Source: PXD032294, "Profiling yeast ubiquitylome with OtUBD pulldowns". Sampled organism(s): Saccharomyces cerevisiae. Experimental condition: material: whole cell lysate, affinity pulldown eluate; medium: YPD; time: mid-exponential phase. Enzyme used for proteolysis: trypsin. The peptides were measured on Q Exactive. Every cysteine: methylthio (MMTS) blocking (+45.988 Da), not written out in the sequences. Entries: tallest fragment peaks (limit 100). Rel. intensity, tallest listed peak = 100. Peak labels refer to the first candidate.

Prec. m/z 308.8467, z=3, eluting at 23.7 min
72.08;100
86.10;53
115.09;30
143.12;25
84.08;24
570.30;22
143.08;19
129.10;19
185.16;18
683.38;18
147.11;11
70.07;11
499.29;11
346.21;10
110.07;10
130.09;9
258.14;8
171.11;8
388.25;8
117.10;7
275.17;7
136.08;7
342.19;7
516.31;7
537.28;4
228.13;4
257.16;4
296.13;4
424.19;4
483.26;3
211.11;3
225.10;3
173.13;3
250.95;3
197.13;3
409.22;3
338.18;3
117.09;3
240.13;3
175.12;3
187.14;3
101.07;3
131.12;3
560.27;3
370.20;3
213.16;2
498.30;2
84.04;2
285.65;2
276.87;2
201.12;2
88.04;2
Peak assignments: imm. V = 72.08, imm. Q-NH3 = 84.04, imm. K-NH3 = 84.08, imm. L/I = 86.10, imm. Q = 101.07, imm. H = 110.07, a2 = 115.09, y1-H2O = 129.10, y1-NH3 = 130.09, b2 = 143.08, int(AV-CO) = 143.12, y1 = 147.11, int(AV) = 171.11, int(LS-CO) = 173.13, int(VL-CO) = 185.16, int(LS) = 201.12, int(VL) = 213.16, int(SH) = 225.10, y2-H2O = 257.16, y2-NH3 = 258.14, y2 = 275.17, y5++ = 285.65, int(SHA) = 296.13, int(LSH) = 338.18, y6++ = 342.19, y3 = 346.21, int(LSHA) = 409.22, int(SHAQ) = 424.19, y4 = 483.26, y5 = 570.30, y6 = 683.38
First choice: AAVLSHAQK [very high, 99%]
Mods: none | Calculated mass: 923.5189 Da | Explained intensity: 82% | Observed mass: 923.518 Da